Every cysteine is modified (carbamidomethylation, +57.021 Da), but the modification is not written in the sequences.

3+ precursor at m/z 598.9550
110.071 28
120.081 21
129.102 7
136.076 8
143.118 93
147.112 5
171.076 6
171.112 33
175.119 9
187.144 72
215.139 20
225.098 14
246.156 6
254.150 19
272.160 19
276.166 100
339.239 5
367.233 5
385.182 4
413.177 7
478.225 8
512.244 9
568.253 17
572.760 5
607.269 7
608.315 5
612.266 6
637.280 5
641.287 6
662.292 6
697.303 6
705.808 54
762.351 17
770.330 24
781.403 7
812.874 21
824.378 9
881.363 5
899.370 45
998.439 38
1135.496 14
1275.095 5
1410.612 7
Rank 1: GITISTSHVEYESDTR 0.99
Modified residues: none
Molecular formula: C75H119N21O30
Theoretical neutral mass: 1793.8432 Da
Precursor mass error: -0.0 ppm
Measured neutral mass: 1793.843 Da
Stretches of unproven order: G1-I2, T6-S7, S13-D14
Peak assignments: H immonium (110.071); Y immonium (136.076); a2 (143.118); b2 (171.112); y1 (175.119); int IT-CO (187.144); int IT (215.139); int SH (225.098); b3-H2O (254.150); b3 (272.160); y2 (276.166); b4-H2O (367.233); int STSH (413.177); y4 (478.225); y9^2 (568.253); y5 (607.269); y11^2 (662.292); y12^2 (705.808); y13^2 (762.351); y6 (770.330); y14^2 (812.874); y7-H2O (881.363); y7 (899.370); y8 (998.439); y9 (1135.496); y12 (1410.612)

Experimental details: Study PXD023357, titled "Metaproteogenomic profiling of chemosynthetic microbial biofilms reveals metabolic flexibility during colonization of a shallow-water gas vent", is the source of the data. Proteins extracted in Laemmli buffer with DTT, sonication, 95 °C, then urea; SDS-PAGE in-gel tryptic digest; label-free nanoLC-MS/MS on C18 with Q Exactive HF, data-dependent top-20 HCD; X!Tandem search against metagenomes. Recorded for this sample: organism: microbial mat metagenome (Epsilon- and Gammaproteobacteria); material: filamentous microbial biofilm; setting: shallow-water marine gas vent, about 3 m depth; extract: total protein, Laemmli buffer and urea, in-gel trypsin digest; method: label-free nanoLC-MS/MS, C18, Q Exactive HF, data-dependent acquisition. Digestion protease: trypsin.